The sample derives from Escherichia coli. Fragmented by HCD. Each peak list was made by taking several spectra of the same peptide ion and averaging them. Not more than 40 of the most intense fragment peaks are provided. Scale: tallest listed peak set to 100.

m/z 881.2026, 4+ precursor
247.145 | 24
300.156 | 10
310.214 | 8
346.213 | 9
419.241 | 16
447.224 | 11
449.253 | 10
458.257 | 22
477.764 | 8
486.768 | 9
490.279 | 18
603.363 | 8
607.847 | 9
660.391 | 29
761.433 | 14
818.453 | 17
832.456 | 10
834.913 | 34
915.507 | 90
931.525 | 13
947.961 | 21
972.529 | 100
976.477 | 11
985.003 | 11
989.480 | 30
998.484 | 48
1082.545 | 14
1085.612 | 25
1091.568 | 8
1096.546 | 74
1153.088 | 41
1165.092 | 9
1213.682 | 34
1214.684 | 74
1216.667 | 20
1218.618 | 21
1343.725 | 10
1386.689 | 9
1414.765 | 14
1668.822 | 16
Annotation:
419.241: y3+ +PFR
490.279: y4+ +A
603.363: y5+ +I
660.391: y6+ +G
761.433: y7+ +T
818.453: y8+ +G
915.507: y9+ +P
458.257: y9++
972.529: y10+ +G
486.768: y10++
1085.612: y11+ +I
247.145: b2+ +VF
1386.689: b11+
449.253: y9-H2O++
477.764: y10-H2O++
310.214: int. PVI
Best match: VFIEHN[+0.9840]DNFRLPAN[+0.9840]PETPVIMIGPGTGIAPFR
Conf.: 45%
Competing matches: VFIEHNDN[+0.9840]FRLPAN[+0.9840]PETPVIMIGPGTGIAPFR (prob. 40%); VFIEHN[+0.9840]DN[+0.9840]FRLPANPETPVIMIGPGTGIAPFR (prob. 5%)
Taxon: Escherichia coli